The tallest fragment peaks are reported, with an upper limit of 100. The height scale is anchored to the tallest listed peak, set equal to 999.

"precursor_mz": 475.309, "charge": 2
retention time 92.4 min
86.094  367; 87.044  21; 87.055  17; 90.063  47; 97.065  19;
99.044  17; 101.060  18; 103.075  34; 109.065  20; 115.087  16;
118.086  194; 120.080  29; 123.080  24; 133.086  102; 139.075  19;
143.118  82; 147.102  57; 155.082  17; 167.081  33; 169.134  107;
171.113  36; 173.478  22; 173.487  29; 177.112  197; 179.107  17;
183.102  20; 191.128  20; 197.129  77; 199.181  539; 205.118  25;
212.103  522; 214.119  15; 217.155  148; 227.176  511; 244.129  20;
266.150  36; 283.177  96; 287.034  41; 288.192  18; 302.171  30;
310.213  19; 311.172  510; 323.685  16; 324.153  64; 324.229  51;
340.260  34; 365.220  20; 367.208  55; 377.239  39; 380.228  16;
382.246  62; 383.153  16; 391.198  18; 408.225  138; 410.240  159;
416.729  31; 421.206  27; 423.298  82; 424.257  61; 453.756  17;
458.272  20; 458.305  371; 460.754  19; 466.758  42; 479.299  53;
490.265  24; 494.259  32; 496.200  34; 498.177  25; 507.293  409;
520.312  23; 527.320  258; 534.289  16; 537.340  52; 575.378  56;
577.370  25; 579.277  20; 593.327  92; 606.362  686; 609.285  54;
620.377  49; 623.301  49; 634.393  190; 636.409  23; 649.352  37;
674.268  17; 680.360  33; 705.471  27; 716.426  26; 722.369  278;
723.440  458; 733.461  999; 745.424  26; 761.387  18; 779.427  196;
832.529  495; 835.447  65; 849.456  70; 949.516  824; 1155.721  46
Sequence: ILPVPNVVV
Assignment confidence: near certain, 99%
Intensity explained: 55%
Backbone bonds with an ion: 6 of 8
Neutral mass: 948.603 Da
Residues the ladder does not order: P5-N6
Fragment annotation: immonium L/I 86.094, immonium N 87.055, y1 118.086, a2 199.181, y2 217.155, b2 227.176, internal LPV 310.213, internal VPN 311.172, b3 324.229, internal PVPN 408.225, internal VPNV 410.240, b4 423.298, internal PVPNV 507.293, y5 527.320, internal PVPNVV 606.362, b6 634.393, a7 705.471, y7 723.440, b7 733.461, b8 832.529

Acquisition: The sample material stems from Homo sapiens. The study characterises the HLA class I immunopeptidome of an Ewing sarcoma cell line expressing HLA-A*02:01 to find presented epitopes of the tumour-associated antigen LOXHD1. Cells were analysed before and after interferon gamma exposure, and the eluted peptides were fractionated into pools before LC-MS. Conditions of this sample: run type: fraction series; strain: SK-N-MC expressing HLA-A*02:01; material: cells; health: Ewing sarcoma; treatment: untreated; extract: HLA class I peptides (bb7.2 immunoprecipitation); fraction: 7. The samples were not digested with a protease. Instrument = Orbitrap Fusion.